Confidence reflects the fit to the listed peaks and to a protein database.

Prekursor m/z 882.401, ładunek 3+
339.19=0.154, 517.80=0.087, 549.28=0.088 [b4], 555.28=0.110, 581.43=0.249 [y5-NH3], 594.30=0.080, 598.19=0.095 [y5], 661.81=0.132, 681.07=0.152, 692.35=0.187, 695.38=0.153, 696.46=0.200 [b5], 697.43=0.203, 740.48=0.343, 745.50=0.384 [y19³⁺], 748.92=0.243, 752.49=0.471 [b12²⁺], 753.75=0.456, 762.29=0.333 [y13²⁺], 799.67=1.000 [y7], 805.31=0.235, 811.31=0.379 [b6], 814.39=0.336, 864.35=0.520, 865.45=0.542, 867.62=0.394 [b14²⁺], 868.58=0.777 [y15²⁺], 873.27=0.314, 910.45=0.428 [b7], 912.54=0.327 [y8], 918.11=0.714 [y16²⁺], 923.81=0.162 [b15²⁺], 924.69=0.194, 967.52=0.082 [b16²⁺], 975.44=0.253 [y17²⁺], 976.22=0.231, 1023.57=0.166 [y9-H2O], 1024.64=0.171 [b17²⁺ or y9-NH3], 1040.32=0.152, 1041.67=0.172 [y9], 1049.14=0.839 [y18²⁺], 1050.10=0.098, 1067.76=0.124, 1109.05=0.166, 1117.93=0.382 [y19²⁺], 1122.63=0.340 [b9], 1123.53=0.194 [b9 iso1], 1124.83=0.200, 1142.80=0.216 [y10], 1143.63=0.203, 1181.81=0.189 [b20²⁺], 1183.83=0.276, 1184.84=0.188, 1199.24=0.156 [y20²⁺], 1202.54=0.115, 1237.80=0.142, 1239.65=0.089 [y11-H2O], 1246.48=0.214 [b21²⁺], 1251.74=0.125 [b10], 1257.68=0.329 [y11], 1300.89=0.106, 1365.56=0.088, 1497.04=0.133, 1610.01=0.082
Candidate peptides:
* TFYHFDVPDEHDTEISNSNIEK(+8) [high, 99%]
Mods: a heavy SILAC label on K22
Calculated mass: 2644.1809 Da
Explained intensity: 60%
Cleavages seen: 17 of 21
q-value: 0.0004
Protein match: Uncharacterized protein (NWMN_1237, A0A0H3K7W8)
Taxon: Staphylococcus aureus

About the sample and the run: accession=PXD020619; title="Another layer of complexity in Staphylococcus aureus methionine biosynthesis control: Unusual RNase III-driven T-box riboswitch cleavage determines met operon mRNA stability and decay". The sample material stems from Staphylococcus aureus subsp. aureus str. Newman. Experimental condition: strain: Newman; material: cells; medium: chemically defined medium without methionine; treatment: methionine addition after methionine deprivation; dose: 10 mM methionine. Cleaved with trypsin. Fragment m/z values are accurate only to about 0.5.